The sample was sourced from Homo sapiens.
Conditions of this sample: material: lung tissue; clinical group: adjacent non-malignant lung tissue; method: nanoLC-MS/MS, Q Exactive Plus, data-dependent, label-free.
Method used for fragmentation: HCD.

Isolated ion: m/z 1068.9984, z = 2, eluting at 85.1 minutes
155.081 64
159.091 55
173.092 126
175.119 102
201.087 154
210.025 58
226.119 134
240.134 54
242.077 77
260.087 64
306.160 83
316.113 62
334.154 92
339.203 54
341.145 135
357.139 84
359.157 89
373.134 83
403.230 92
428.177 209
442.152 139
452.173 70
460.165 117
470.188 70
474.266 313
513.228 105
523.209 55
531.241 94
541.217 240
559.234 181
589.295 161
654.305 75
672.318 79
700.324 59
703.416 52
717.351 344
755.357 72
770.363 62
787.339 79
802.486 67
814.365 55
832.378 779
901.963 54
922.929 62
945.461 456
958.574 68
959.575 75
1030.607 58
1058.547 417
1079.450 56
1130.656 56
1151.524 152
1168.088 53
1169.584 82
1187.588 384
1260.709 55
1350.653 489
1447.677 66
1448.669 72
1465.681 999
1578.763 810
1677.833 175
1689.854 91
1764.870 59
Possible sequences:
#1 AEDGSVIDYELIDQDARDL - 99%
PTMs: none
Mass error: -1.7 ppm
From protein: Annexin A2 (ANXA2, P07355)
Residues: 180-198
Protein's organism: Homo sapiens
Residues whose order the peaks leave open: A1-E2, R17-L19
Ions assigned: 403.23 is y3, 474.27 is y4, 589.30 is y5, 717.35 is y6, 832.38 is y7, 945.46 is y8, 1058.55 is y9, 1187.59 is y10, 1350.65 is y11, 1465.68 is y12, 1578.76 is y13, 1677.83 is y14, 1764.87 is y15, 201.09 is b2, 316.11 is b3, 373.13 is b4, 460.17 is b5, 559.23 is b6, 672.32 is b7, 787.34 is b8, 1079.45 is b10, 700.32 is y6-NH3, 814.37 is y7-H2O, 1169.58 is y10-H2O, 1447.68 is y12-H2O, 442.15 is b5-H2O, 654.31 is b7-H2O, 173.09 is a2, 531.24 is a6, 242.08 is int. DGS-H2O, 260.09 is int. DGS, 359.16 is int. DGSV, 1448.67 is y12-H2O 13C